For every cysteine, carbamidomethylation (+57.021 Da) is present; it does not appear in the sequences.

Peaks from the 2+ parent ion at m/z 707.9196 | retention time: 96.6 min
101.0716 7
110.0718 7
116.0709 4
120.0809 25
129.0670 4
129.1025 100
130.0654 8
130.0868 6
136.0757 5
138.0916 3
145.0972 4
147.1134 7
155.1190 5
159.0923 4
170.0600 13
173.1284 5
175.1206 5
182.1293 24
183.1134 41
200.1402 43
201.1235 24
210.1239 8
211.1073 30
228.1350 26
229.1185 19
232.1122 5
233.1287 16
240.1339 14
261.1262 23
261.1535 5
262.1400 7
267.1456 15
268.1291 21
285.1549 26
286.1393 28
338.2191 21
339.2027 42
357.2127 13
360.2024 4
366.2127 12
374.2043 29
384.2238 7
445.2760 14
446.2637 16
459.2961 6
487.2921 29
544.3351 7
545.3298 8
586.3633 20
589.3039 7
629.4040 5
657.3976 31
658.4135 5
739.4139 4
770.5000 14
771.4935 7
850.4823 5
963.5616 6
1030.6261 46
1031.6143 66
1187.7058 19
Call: QVGVPYLLVALN(deam)K
Estimated probability: 95%
Mods: deamidation on N12 | Elemental formula: C67H111N15O18 | Calculated mass: 1413.8232 Da | Error: +1.1 ppm | Intensity explained: 52% | Bonds covered: 9 of 12 | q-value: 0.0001 | Observed mass: 1413.825 Da | Order not shown by the fragments: Q1-V2, P5-Y6, A10-L11
Annotation:
a1	101.0716
y1-H2O	129.1025
y1-NH3	130.0868
Y immonium	136.0757
y1	147.1134
a2	200.1402
b2-H2O	210.1239
b2-NH3	211.1073
b2	228.1350
y2	262.1400
b3-H2O	267.1456
b3-NH3	268.1291
b3	285.1549
y3-H2O	357.2127
b4-H2O	366.2127
b4	384.2238
y4	446.2637
internal-PYLL	487.2921
y5	545.3298
internal-PYLLV	586.3633
internal-PYLLVA	657.3976
y6	658.4135
b7-H2O	739.4139
y7	771.4935
y9	1031.6143
y11	1187.7058

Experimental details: The sample material stems from Microbacterium sp. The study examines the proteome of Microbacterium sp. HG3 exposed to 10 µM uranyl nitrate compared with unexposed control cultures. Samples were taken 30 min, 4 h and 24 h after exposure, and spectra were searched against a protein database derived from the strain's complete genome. Sample conditions: strain: HG3. Proteins were digested with trypsin. Spectrometer: Q Exactive HF.